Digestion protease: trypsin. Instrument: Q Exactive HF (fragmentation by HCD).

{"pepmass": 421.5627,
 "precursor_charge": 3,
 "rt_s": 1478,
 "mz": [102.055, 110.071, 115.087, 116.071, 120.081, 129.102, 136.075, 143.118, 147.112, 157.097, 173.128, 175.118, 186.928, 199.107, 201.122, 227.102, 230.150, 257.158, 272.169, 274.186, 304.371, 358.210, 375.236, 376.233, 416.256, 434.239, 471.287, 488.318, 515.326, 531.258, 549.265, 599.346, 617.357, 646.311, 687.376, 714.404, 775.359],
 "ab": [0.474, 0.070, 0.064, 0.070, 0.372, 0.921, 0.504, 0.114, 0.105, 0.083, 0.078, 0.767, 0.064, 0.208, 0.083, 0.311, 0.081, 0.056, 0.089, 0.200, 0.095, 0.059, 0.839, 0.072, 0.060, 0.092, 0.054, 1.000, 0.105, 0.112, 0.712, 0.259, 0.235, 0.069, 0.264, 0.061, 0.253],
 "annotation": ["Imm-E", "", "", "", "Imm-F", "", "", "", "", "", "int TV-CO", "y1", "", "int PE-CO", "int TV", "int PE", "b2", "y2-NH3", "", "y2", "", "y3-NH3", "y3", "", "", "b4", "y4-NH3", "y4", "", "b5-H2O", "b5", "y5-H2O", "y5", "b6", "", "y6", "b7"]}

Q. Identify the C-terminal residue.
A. R, arginine.

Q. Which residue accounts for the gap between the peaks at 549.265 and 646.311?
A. For a gap of 97.046, the match is proline (P), with residue mass 97.053.

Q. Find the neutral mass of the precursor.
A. Multiplying (m/z − 1.00728) by 3 gives a neutral mass of 1261.666 Da.

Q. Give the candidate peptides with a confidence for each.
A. KTGFDPEITVR
Confidence: high
Runners-up: n/a

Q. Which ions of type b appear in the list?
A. b2, b4, b5, b6 and b7.

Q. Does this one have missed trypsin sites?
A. Yes, 1: after K1.

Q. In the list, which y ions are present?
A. y1, y2, y3, y4, y5 and y6.

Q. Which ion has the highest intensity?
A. m/z: 488.318 | Ion: y4 | Description: the last 4 residues (ITVR), charge 1+